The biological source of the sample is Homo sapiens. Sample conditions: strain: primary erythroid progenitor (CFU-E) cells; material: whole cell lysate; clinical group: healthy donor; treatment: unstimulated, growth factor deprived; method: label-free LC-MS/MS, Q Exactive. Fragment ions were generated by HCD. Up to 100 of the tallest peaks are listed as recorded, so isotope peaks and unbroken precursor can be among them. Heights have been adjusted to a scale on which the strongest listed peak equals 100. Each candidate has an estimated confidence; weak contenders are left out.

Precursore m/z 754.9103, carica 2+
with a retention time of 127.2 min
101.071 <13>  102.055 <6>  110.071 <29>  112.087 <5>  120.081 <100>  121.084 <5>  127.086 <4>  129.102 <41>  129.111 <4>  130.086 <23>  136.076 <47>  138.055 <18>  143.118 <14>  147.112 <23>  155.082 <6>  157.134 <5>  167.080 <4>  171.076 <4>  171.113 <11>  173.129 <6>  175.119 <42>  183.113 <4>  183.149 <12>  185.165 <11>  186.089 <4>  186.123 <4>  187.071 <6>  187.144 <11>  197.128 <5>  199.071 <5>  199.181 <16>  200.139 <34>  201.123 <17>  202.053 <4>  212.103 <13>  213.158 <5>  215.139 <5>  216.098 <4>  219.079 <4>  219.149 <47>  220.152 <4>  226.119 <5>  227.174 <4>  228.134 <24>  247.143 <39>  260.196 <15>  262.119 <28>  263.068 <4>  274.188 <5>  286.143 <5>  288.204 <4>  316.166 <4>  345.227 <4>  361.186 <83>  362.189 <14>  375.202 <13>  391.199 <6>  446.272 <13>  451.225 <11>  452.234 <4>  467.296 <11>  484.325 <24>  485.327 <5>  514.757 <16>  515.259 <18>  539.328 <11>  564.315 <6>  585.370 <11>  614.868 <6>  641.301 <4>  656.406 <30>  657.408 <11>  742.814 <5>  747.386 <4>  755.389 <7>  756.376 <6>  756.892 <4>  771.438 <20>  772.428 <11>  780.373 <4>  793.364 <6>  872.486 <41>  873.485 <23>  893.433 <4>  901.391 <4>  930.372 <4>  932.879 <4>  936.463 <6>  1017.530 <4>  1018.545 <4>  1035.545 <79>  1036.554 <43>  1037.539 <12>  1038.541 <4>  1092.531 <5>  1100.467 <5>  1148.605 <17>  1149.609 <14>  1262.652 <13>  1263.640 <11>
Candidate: VFNIYTDATPLRV
Probability correct: 99%
Calculated mass: 1507.8035 Da
Precursor error: +1.7 ppm
Intensity explained: 54%
Species: Homo sapiens
Measured neutral mass: 1507.806 Da
Peaks accounted for:
imm(R-17) 112.087
imm(F) 120.081
imm(F) 13C 121.084
imm(Y) 136.076
internal-DA 187.071
internal-NI-28 200.139
a2 219.149
a2 13C 220.152
internal-NI 228.134
b2 247.143
internal-FN 262.119
y2 274.188
b3 361.186
b3 13C 362.189
internal-FNI 375.202
internal-NIY 391.199
y4-17 467.296
y4 484.325
y4 13C 485.327
y5 585.370
y6 656.406
y6 13C 657.408
y7 771.438
y8 872.486
y8 13C 873.485
y9-18 1017.530
y9 1035.545
y9 13C 1036.554
y11 1262.652